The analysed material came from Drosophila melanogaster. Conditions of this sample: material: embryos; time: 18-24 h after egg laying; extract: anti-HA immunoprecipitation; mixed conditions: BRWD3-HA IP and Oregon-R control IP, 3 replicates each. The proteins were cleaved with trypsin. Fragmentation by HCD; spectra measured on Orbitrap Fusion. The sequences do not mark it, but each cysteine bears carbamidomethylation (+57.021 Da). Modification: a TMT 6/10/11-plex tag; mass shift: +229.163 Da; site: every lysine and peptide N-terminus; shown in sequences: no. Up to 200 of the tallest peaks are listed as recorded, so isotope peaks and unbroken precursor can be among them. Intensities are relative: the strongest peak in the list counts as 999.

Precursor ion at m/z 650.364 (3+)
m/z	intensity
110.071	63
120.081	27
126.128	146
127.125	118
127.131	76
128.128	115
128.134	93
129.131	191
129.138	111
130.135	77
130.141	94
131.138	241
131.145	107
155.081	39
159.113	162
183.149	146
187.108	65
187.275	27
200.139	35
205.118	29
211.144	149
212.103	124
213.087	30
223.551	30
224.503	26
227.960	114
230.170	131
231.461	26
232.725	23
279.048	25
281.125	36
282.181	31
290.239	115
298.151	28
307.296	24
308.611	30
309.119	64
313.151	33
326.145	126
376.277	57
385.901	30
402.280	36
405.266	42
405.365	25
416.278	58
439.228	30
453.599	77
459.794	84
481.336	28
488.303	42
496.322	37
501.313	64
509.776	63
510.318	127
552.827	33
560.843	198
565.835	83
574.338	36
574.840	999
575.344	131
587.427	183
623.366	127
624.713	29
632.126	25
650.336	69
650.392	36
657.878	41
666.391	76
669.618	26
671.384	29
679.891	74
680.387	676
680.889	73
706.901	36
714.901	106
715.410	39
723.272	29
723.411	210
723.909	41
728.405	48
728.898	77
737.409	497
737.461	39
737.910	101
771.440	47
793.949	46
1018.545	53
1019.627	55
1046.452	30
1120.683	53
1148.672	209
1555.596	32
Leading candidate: KPFSTEPNNLASVS (very strong, 99%)
Modified residues: only the fixed ones
Elemental formula: C81[13C]8H143N19[15N]2O27
Calculated monoisotopic mass: 1948.0671 Da
Intensity explained: 65%
Bond coverage: 10 of 13
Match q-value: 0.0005
Matched peaks: 205.118 is y2 | 587.427 is b1 | 416.278 is b3++ | 459.794 is b4++ | 1019.627 is b5 | 510.318 is b5++ | 1148.672 is b6 | 574.840 is b6++ | 623.366 is b7++ | 680.387 is b8++ | 737.409 is b9++ | 793.949 is b10++ | 187.108 is y2-H2O | 501.313 is b5-H2O++ | 565.835 is b6-H2O++ | 671.384 is b8-H2O++ | 728.405 is b9-H2O++ | 728.898 is b9-NH3++ | 1120.683 is a6 | 212.103 is int. PN | 326.145 is int. PNN | 439.228 is int. PNNL | 120.081 is immonium F | 230.170 is intact tag | 126.128 is tag reporter | 127.125 is tag reporter | 127.131 is tag reporter | 128.128 is tag reporter | 128.134 is tag reporter | 129.131 is tag reporter | 129.138 is tag reporter | 130.135 is tag reporter | 130.141 is tag reporter | 131.138 is tag reporter | 131.145 is tag reporter | 575.344 is b6++ isotope | 680.889 is b8++ isotope | 737.910 is b9++ isotope